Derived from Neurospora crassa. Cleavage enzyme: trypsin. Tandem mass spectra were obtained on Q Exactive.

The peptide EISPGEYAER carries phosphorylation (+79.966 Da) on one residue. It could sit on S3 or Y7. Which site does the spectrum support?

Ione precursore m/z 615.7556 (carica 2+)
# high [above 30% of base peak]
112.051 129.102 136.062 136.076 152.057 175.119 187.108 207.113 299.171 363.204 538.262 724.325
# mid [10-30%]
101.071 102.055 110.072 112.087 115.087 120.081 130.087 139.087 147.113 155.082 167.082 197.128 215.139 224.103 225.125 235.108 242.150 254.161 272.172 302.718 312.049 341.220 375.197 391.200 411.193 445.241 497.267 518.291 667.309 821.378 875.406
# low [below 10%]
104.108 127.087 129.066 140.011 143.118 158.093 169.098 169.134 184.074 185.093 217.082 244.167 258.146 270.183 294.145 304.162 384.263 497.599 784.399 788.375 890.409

y4 at 538.262, y6 at 724.325 and y7 at 821.378 will fit S3 but will not fit Y7. The modification is located at S3, i.e. EIS(ph)PGEYAER.

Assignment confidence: near certain, 99%
Annotation: 102.055: a1, 112.087: Imm-R-NH3, 136.076: Imm-Y, 158.093: y1-NH3, 175.119: y1, 215.139: a2, 225.125: b2-H2O, 304.162: y2, 375.197: y3, 411.193: y7²⁺, 538.262: y4, 667.309: y5, 724.325: y6, 821.378: y7